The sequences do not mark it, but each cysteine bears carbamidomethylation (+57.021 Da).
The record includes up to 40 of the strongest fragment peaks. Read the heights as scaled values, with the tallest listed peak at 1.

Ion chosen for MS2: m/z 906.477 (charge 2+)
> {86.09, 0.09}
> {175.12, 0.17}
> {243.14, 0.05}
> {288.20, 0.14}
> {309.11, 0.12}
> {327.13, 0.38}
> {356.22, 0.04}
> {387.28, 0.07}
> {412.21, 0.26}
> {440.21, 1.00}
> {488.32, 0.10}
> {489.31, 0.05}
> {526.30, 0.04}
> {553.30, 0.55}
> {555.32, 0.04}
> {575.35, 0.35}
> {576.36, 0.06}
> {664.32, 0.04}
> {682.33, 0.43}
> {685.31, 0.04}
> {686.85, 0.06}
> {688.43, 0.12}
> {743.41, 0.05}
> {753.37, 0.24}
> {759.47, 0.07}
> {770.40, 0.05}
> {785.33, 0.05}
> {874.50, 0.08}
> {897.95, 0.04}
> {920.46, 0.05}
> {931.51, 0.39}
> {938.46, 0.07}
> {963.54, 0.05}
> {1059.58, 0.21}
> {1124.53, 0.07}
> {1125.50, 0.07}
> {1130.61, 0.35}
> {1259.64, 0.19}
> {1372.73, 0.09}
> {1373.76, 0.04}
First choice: [Gln->pyro-Glu]-QSQILEAQGDAISTVLR (prob. 99%)
Modifications: cyclisation to pyroglutamate on the N-terminus
Formula: C77H130N22O28
Monoisotopic mass: 1810.9425 Da
Bonds covered: 14 of 16
Protein match: Phosphoesterase (hflC, I3R2N0)
Residues: 228-244
Neutral mass: 1810.939 Da
Residues whose order the peaks leave open: Q1-Q3
Fragment assignments:
> {86.09, 0.09} [imm L/I]
> {175.12, 0.17} [y1]
> {243.14, 0.05} [internal-LE]
> {288.20, 0.14} [y2]
> {309.11, 0.12} [n/a]
> {327.13, 0.38} [b3]
> {356.22, 0.04} [internal-ILE]
> {387.28, 0.07} [y3]
> {412.21, 0.26} [n/a]
> {440.21, 1.00} [b4]
> {488.32, 0.10} [y4]
> {489.31, 0.05} [n/a]
> {526.30, 0.04} [n/a]
> {553.30, 0.55} [b5]
> {555.32, 0.04} [n/a]
> {575.35, 0.35} [y5]
> {576.36, 0.06} [n/a]
> {664.32, 0.04} [b6-H2O]
> {682.33, 0.43} [b6]
> {685.31, 0.04} [n/a]
> {686.85, 0.06} [n/a]
> {688.43, 0.12} [y6]
> {743.41, 0.05} [y14++]
> {753.37, 0.24} [b7]
> {759.47, 0.07} [y7]
> {770.40, 0.05} [n/a]
> {785.33, 0.05} [n/a]
> {874.50, 0.08} [y8]
> {897.95, 0.04} [precursor-NH3++]
> {920.46, 0.05} [b9-H2O]
> {931.51, 0.39} [y9]
> {938.46, 0.07} [b9]
> {963.54, 0.05} [n/a]
> {1059.58, 0.21} [y10]
> {1124.53, 0.07} [b11]
> {1125.50, 0.07} [n/a]
> {1130.61, 0.35} [y11]
> {1259.64, 0.19} [y12]
> {1372.73, 0.09} [y13]
> {1373.76, 0.04} [n/a]

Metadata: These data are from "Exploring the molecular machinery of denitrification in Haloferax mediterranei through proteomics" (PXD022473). The sample derives from Haloferax mediterranei ATCC 33500. Recorded for this sample: strain: R-4 (ATCC 33500); material: membrane fraction (detergent micelles); genotype: wild type; treatment: anaerobic with 50 mM nitrate (denitrifying); time: 6 days anaerobic incubation; medium: 20% salt water with 0.5% yeast extract; extract: Triton X-100 solubilised membrane proteins; method: reversed-phase peptide LC, positive ESI QTOF, Auto MS/MS. Proteins were cut into peptides with trypsin. Precursor fragmentation: CID.